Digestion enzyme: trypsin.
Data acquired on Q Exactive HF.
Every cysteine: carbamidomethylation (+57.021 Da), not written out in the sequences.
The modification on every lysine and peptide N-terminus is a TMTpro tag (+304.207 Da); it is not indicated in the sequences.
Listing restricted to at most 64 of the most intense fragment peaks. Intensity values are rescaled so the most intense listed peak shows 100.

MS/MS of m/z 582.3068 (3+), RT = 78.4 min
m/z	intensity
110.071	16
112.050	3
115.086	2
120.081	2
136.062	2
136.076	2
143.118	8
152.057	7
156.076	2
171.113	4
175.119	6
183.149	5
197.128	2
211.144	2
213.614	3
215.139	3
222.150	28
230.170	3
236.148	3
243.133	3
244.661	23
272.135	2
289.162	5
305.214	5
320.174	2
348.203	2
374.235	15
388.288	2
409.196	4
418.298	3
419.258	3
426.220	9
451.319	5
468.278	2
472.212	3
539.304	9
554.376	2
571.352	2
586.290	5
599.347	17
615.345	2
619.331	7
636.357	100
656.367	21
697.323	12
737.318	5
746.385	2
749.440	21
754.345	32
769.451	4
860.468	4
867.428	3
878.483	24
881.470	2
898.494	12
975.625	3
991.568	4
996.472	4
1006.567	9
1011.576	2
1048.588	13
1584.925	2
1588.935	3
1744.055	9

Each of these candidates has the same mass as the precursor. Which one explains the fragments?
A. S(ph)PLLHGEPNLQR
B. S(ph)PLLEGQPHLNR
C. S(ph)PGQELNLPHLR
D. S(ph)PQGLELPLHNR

Best fit: D

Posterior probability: 0.99
Peak labels: 110.071 [H immonium], 143.118 [int(GL-CO)], 171.113 [int(GL)], 175.119 [y1], 183.149 [int(LP-CO)], 211.144 [int(LP)], 213.614 [y3^2], 215.139 [int(LE-CO)], 243.133 [int(LE)], 272.135 [y2-NH3], 289.162 [y2], 305.214 [intact tag], 348.203 [int(PLH)], 409.196 [y3-NH3], 426.220 [y3], 472.212 [b1], 539.304 [y4], 599.347 [b3-H3PO4], 619.331 [y5-NH3], 636.357 [y5], 656.367 [b4-H3PO4], 697.323 [b3], 737.318 [b4-NH3], 749.440 [y6], 754.345 [b4], 769.451 [b5-H3PO4], 860.468 [y7-H2O], 867.428 [b5], 878.483 [y7], 898.494 [b6-H3PO4], 991.568 [y8], 996.472 [b6], 1011.576 [b7-H3PO4], 1048.588 [y9]